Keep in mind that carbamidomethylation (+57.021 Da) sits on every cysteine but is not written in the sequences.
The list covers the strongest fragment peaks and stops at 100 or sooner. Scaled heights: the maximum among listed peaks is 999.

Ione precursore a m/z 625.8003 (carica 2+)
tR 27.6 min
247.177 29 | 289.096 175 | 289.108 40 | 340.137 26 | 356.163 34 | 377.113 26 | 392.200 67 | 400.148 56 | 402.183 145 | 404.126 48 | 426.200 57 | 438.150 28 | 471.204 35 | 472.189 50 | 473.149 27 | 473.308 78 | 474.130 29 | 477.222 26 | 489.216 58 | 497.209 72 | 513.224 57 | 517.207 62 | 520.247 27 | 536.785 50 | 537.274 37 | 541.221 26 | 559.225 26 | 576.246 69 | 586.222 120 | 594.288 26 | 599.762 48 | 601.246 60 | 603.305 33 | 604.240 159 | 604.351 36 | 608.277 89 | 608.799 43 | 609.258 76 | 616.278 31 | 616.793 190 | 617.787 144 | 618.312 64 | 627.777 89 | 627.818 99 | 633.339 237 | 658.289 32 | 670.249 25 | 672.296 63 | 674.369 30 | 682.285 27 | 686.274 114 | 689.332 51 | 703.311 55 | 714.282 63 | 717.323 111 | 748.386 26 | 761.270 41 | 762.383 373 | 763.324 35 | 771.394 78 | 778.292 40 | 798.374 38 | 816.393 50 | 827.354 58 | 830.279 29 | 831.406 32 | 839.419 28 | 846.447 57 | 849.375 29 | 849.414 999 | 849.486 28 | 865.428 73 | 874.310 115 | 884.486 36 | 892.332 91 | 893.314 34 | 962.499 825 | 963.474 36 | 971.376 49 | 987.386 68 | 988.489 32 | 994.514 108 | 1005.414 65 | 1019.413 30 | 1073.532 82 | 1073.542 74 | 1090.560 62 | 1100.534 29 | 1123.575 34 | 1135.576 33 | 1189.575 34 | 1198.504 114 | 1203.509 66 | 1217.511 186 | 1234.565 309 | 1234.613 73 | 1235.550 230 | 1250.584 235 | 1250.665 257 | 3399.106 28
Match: CQLSECNIVK
Conf.: 99%
Mods: only the fixed ones
Precursor error: +5.2 ppm
Intensity explained: 47%
Bond coverage: 8 of 9
Interpreted peaks: {"b2": 289.096, "internal SEC": 377.113, "b3": 402.183, "internal ECN": 404.126, "b4-H2O": 471.204, "b4-NH3": 472.189, "y4": 473.308, "b4": 489.216, "internal ECNI": 517.207, "y9-H2O++": 536.785, "y9-NH3++": 537.274, "precursor-H2O++": 616.793, "y5": 633.339, "b6-NH3": 761.270, "y6": 762.383, "b6": 778.292, "y7-H2O": 831.406, "y7": 849.414, "b7-H2O": 874.310, "b7": 892.332, "y8": 962.499, "b8": 1005.414, "y9-NH3": 1073.532, "y9": 1090.560, "precursor": 1250.584}

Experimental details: The sample analysed here came from Adineta vaga. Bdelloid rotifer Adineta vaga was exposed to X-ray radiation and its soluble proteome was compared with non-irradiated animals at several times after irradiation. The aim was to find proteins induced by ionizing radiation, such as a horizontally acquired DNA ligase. Recorded for this sample: material: whole animal soluble protein extract. The sample was digested using trypsin. The instrument was timsTOF Pro.